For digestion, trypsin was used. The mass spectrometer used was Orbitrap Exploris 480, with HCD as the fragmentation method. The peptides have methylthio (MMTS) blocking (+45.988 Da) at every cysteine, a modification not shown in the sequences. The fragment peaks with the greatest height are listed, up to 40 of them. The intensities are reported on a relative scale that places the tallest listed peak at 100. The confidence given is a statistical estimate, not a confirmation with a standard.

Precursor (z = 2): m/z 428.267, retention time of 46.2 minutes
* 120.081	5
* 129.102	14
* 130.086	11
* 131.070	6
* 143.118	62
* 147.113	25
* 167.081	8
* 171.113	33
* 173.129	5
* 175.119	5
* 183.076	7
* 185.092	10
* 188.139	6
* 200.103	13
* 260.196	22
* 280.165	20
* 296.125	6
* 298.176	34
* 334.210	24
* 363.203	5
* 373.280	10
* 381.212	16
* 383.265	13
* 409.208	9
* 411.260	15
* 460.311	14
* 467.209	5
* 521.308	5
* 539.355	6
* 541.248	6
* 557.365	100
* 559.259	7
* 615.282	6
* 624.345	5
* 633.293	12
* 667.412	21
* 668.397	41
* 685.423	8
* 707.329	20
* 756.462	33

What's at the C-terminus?
Lysine [K].

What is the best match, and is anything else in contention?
{"VAQPSLLK": 0.99}

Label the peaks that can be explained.
129.102,y1-H2O
130.086,y1-NH3
143.118,a2
147.113,y1
167.081,internal-PS-H2O
171.113,b2
185.092,internal-PS
200.103,internal-AQ
260.196,y2
280.165,internal-PSL-H2O
298.176,internal-PSL
334.210,y6-H2O^2
373.280,y3
411.260,internal-PSLL
460.311,y4
539.355,y5-H2O
557.365,y5
667.412,y6-H2O
668.397,y6-NH3
685.423,y6
756.462,y7

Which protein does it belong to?
SM/Sec1-family protein (Mp_4g15500, A0AAF6BA78), residues 51 to 58.